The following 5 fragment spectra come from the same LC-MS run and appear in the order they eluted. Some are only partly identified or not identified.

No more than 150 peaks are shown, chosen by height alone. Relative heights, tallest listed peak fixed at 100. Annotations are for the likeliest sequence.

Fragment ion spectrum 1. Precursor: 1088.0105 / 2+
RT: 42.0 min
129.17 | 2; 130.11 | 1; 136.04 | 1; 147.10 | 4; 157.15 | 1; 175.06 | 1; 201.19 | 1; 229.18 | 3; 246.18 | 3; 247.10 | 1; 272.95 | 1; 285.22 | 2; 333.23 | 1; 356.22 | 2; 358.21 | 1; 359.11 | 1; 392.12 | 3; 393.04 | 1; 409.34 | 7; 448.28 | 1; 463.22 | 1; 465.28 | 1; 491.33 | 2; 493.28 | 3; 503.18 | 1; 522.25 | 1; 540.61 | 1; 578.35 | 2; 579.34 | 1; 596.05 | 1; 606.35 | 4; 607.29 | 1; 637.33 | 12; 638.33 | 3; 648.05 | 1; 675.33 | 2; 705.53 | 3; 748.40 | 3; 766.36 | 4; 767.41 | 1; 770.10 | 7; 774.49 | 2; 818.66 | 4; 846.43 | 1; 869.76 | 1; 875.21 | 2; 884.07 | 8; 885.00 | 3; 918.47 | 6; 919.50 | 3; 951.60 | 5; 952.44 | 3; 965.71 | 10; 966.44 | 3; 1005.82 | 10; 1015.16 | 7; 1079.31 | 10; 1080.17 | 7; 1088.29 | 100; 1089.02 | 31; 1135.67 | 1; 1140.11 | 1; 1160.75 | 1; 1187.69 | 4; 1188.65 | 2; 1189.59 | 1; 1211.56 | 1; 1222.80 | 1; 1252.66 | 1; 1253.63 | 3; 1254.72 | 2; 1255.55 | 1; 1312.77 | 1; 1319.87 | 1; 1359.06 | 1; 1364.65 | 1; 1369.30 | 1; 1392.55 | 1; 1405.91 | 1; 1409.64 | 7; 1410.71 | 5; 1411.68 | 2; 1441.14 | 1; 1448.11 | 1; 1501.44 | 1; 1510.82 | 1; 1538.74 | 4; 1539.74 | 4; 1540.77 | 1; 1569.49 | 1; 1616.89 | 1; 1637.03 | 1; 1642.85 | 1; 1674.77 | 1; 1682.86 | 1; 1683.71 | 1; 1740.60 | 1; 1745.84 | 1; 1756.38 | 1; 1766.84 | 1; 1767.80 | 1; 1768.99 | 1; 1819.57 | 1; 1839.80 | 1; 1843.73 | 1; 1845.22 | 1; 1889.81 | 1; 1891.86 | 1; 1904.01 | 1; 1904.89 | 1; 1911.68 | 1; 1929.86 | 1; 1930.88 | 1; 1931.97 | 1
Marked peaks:
147.10  y1+
246.18  y2+
409.34  y3+
637.33  y5+
748.40  y6+
966.44  y8+
285.22  b2+
356.22  b3+
1312.77  b12+
1538.74  b14+
770.10  b14++
818.66  b15++
1766.84  b16+
884.07  b16++
1929.86  b17+
965.71  b17++
1015.16  b18++
229.18  y2-NH3+
522.25  y4-H2O+
846.43  y7-NH3+
491.33  b4-H2O+
1409.64  b13-H2O+
129.17  a1+
1079.31  precursor-H2O++
136.04  immonium Y
638.33  y5+ isotope
1539.74  b14+ isotope
1767.80  b16+ isotope
1930.88  b17+ isotope
Sequence: RQAH[+15.9949]LCVLASNCDE[-18.0106]PMYVK [unlikely, 20%]; alternatively RQAHLCVLASNCDE[-18.0106]PM[+15.9949]YVK [unlikely, 15%]
The peaks do not settle the modification site.

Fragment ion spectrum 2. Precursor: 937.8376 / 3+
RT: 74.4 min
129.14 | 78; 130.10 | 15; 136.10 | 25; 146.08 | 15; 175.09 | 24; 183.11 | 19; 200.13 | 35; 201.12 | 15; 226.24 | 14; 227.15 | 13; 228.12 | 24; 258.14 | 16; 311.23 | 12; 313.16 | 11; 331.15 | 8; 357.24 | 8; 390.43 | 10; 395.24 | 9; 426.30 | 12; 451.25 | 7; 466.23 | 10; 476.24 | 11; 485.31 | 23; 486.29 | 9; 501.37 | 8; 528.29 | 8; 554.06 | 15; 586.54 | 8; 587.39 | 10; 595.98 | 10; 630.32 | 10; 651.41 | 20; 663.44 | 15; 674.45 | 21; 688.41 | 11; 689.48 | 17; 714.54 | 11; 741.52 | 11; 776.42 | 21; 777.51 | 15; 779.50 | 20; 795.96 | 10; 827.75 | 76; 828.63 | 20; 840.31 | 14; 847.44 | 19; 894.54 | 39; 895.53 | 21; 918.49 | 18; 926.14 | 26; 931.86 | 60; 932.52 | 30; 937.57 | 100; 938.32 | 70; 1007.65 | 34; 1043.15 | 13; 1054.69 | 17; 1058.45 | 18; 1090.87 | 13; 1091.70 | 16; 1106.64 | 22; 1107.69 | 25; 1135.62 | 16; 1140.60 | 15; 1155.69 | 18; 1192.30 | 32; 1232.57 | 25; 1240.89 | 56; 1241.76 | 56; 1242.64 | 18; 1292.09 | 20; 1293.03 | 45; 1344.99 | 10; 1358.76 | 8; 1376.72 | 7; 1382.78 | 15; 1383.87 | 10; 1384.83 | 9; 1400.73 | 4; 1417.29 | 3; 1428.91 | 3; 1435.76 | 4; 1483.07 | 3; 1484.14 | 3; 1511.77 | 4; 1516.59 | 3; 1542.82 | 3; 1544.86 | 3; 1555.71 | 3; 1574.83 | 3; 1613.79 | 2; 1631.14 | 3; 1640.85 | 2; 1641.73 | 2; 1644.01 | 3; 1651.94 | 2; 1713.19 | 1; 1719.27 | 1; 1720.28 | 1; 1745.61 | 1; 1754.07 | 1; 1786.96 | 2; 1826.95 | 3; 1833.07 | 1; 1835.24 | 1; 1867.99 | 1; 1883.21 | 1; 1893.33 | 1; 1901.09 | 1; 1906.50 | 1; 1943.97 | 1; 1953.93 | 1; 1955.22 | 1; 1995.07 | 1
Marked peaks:
175.09  y1+
451.25  y3+
226.24  y3++
651.41  y5+
779.50  y6+
390.43  y6++
894.54  y7+
1007.65  y8+
1106.64  y9+
554.06  y9++
1382.78  y11+
741.52  y12++
528.29  y13+++
1155.69  y19++
1292.09  y22++
228.12  b2+
501.37  b5+
630.32  b6+
1428.91  b13+
311.23  b3-H2O+
1574.83  b14-NH3+
1786.96  b16-NH3+
200.13  a2+
1400.73  a13+
847.44  y14-NH3++ or y14-H2O++
931.86  precursor-H2O+++
136.10  immonium Y
895.53  y7+ isotope
1383.87  y11+ isotope
Sequence: QVTTAENLKDQTVYIVLDKAEYLR via the M+1 peak [confident, 99%]
Elemental formula: C125H204N32O41
Calculated monoisotopic mass: 2809.4862 Da
Matched intensity: 29%
Protein match: Origin recognition complex subunit 5 (ORC5, O43913)
Residues whose order the peaks leave open: Q1-V2, T3-A5, N7-Q11, Y14-I15, A20-E21, Y22-L23

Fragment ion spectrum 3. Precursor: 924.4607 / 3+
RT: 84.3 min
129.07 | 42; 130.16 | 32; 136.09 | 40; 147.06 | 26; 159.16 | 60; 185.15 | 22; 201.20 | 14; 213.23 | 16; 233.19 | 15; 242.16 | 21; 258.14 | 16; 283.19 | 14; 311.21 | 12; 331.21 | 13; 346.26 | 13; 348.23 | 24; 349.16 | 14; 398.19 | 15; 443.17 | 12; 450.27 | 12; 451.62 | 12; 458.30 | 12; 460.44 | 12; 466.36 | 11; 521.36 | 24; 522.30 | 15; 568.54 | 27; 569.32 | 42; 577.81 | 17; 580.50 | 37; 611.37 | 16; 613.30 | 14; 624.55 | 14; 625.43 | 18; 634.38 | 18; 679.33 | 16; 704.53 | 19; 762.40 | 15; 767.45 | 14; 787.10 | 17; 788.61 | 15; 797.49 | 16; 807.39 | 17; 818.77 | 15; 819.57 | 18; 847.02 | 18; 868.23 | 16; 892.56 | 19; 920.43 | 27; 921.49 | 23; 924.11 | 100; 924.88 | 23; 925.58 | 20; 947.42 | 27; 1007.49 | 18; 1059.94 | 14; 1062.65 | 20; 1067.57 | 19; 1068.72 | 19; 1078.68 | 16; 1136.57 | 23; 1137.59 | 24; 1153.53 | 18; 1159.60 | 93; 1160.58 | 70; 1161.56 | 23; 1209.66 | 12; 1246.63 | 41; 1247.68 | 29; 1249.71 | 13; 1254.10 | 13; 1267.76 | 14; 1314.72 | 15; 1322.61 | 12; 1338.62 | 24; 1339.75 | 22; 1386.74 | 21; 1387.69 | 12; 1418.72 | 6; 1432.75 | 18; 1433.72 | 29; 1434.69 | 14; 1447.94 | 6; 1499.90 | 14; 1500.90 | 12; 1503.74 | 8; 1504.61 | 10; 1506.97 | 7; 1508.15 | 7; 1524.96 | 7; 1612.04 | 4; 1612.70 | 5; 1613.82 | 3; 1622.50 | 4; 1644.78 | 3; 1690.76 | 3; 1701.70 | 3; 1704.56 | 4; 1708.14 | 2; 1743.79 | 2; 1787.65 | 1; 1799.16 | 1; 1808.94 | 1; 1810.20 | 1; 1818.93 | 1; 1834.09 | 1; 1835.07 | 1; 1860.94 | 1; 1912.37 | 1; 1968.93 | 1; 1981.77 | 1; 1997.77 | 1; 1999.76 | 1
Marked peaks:
147.06  y1+
349.16  y3+
450.27  y4+
521.36  y5+
762.40  y7+
947.42  y9+
1159.60  y11+
580.50  y11++
1246.63  y12+
1432.75  y13+
1503.74  y14+
242.16  b2+
679.33  b6+
807.39  b7+
920.43  b8+
1067.57  b9+
577.81  b10++
1267.76  b11+
1338.62  b12+
129.07  y1-H2O+
1136.57  b10-H2O+
1137.59  b10-NH3+
797.49  b14-H2O++
1690.76  b15-H2O+
1059.94  b19-H2O++
331.21  y3-H2O+ or b6-H2O++
634.38  y6+ or b11++
159.16  immonium W
1160.58  y11+ isotope
1247.68  y12+ isotope
1339.75  b12+ isotope
Sequence: LQGHQDQIFSLAWSPDGQQLATVCK via the M+1 peak [probable, 90%]
Protein match: Coronin-7 (CORO7, P57737)

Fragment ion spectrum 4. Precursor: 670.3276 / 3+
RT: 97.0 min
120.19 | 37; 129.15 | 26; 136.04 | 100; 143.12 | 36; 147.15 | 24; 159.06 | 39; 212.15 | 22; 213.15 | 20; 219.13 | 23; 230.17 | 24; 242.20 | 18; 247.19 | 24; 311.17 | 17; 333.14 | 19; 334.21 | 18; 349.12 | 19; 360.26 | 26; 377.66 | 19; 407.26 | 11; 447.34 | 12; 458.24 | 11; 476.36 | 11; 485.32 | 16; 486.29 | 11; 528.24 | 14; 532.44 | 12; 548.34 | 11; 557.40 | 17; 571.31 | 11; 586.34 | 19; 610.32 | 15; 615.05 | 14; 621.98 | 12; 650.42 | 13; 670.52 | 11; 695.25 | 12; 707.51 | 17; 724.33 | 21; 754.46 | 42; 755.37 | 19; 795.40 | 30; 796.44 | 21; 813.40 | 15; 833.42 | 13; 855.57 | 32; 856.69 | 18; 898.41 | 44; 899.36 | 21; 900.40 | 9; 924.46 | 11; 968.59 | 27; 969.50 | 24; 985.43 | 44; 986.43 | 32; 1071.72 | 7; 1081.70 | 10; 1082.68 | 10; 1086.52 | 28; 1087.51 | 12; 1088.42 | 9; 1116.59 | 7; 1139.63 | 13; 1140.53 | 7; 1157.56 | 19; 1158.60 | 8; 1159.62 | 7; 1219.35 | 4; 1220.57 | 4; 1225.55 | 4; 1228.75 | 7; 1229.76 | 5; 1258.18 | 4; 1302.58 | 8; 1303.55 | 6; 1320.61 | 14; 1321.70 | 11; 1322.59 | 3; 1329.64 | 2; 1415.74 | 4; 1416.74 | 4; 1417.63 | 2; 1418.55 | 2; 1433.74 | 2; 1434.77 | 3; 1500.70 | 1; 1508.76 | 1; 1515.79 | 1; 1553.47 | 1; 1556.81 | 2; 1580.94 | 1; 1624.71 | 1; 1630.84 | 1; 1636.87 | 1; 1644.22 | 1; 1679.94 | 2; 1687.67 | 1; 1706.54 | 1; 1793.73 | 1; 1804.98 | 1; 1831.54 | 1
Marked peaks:
147.15  y1+
349.12  y3+
610.32  y5+
724.33  y6+
795.40  y7+
898.41  y8+
985.43  y9+
1086.52  y10+
1157.56  y11+
1320.61  y12+
1433.74  y13+
143.12  b2+
230.17  b3+
476.36  b5+
129.15  y1-H2O+
1302.58  y12-H2O+
1415.74  y13-H2O+
1416.74  y13-NH3+
924.46  y17-H2O++
212.15  b3-H2O+
311.17  b4-H2O+
458.24  b5-H2O+
557.40  b6-H2O+
833.42  b8-H2O+
120.19  immonium F
136.04  immonium Y
899.36  y8+ isotope
986.43  y9+ isotope
1087.51  y10+ isotope
1158.60  y11+ isotope
1321.70  y12+ isotope
1417.63  y13-NH3+ isotope
Sequence: AASVFVLYATSCANNFAMK via the M+1 peak [probable, 90%]
Protein match: DNA polymerase epsilon subunit 3 (POLE3, Q9NRF9)

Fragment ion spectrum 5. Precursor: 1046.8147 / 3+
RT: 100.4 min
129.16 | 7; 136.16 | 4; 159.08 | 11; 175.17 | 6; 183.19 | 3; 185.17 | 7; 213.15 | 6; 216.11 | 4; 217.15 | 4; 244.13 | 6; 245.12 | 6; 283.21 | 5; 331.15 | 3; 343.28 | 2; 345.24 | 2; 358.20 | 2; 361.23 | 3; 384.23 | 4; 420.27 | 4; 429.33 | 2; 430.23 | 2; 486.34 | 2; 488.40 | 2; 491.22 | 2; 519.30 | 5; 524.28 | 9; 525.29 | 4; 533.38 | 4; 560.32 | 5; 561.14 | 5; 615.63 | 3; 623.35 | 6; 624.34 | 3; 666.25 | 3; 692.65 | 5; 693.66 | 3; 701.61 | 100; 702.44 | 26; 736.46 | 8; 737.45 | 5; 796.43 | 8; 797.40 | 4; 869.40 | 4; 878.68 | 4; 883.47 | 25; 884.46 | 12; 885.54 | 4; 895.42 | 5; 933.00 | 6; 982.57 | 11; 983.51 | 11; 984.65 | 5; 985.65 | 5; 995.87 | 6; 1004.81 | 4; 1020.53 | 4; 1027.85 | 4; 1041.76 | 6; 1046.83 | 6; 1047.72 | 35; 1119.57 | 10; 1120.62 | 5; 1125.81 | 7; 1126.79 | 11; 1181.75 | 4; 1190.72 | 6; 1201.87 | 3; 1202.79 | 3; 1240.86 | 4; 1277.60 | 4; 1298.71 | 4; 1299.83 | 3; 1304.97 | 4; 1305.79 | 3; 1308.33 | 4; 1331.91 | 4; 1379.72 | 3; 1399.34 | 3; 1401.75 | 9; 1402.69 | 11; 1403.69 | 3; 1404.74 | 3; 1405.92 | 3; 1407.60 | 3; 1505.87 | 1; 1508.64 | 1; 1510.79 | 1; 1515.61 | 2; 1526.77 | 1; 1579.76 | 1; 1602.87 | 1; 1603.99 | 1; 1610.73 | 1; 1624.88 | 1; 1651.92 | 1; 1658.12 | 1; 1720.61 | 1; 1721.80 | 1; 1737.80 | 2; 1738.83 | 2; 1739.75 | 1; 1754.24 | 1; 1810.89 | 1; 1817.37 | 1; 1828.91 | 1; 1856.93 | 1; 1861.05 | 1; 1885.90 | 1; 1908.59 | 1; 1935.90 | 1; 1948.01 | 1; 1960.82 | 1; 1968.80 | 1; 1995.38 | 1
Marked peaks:
175.17  y1+
361.23  y3+
524.28  y4+
623.35  y5+
736.46  y6+
883.47  y7+
982.57  y8+
1119.57  y9+
560.32  y9++
1401.75  y12+
701.61  y12++
1737.80  b15+
869.40  b15++
1308.33  b23++
343.28  y3-H2O+
136.16  immonium Y
159.08  immonium W
525.29  y4+ isotope
737.45  y6+ isotope
884.46  y7+ isotope
1120.62  y9+ isotope
1738.83  b15+ isotope
Sequence: WCQLM[+15.9949]LVD[-18.0106]QSPGCYDPGQHVFLVYGER [unlikely, 15%]; alternatively WCQLM[+15.9949]LVDQSPGCYD[-18.0106]PGQHVFLVYGER [unlikely, 10%]; alternatively WCQLM[+15.9949]LVDQS[-18.0106]PGCYDPGQHVFLVYGER [unlikely, 10%]
The peaks do not settle the modification site.

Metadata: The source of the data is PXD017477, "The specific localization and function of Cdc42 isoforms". In terms of species, the sample is from Homo sapiens. GFP-Trap pull-down from transfected HEK cell lysates, on-bead trypsin/LysC digestion, C18 StageTip desalting; nanoLC C18 50 cm, 100 min gradient, Orbitrap Fusion with HCD and ion-trap MS/MS; Sequest HT/Proteome Discoverer search results (.msf). Sample details: strain: HEK; material: cell lysate; extract: GFP-Trap immunoprecipitation, on-bead trypsin/LysC digest; time: 2 days after transfection. The enzyme used for digestion was trypsin. Mass spectrometer: Orbitrap Fusion. Fragmentation method: HCD. The fragment scans are low resolution (about ±0.5 m/z).